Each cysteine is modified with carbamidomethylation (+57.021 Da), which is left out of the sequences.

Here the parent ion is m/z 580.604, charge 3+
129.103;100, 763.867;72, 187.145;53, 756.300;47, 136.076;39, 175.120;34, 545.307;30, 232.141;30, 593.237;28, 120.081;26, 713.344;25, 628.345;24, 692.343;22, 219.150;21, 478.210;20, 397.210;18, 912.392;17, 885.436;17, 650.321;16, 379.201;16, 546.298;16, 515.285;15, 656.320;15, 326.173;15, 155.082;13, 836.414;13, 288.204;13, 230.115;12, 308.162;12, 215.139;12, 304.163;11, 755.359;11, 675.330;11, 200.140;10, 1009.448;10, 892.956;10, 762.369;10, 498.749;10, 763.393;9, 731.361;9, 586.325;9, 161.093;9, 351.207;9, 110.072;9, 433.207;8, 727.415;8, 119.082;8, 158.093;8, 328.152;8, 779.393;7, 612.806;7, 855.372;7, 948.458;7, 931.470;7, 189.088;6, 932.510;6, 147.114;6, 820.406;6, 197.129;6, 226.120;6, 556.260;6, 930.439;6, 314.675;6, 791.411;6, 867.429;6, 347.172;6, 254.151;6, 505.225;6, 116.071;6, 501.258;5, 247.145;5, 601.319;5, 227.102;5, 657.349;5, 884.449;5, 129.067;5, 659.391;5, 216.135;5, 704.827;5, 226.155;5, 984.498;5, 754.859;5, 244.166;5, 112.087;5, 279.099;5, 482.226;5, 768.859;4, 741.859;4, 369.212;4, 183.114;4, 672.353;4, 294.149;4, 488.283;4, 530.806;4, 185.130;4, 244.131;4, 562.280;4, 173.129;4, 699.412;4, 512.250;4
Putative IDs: {"TSSKPETPGVYDMDGR": "99%"}
Modified residues: none; Elemental formula: C72H114N20O28S; Share of listed intensity explained: 28%; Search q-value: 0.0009; Source protein: Laminin subunit alpha-3 (LAMA3, Q16787); Organism: Homo sapiens; Peptide ends: one end was not made by the enzyme
Interpreted peaks:
imm R-NH3 112.087
imm Y 136.076
y1-NH3 158.093
a2 161.093
y1 175.120
b2 189.088
y2 232.141
internal PGV 254.151
internal PET 328.152
y3 347.172
y4 478.210
internal PETPG 482.226
y9^2+ 505.225
y5 593.237
b7-H2O 713.344
b7 731.361
y6 756.300
y7 855.372
b9-H2O 867.429
b9 885.436
y8 912.392
b10 984.498
y9 1009.448

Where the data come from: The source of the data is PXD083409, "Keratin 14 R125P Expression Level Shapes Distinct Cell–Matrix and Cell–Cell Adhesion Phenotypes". Sample organism: Homo sapiens. The study asks how the expression level of the dominant keratin 14 R125P mutation, which causes epidermolysis bullosa simplex, reshapes the adhesome and matrisome. Integrin adhesion complexes were isolated from isogenic human keratinocyte lines expressing defined ratios of wild-type and mutant K14 and quantified by label-free spectral-count proteomics. Recorded for this sample: material: integrin adhesion complexes from keratinocytes; time: 72 h culture; extract: DTBP-crosslinked integrin adhesion complex isolation, in-gel trypsin digestion. The protein sample was treated with trypsin for digestion. Acquisition was done on Q Exactive HF.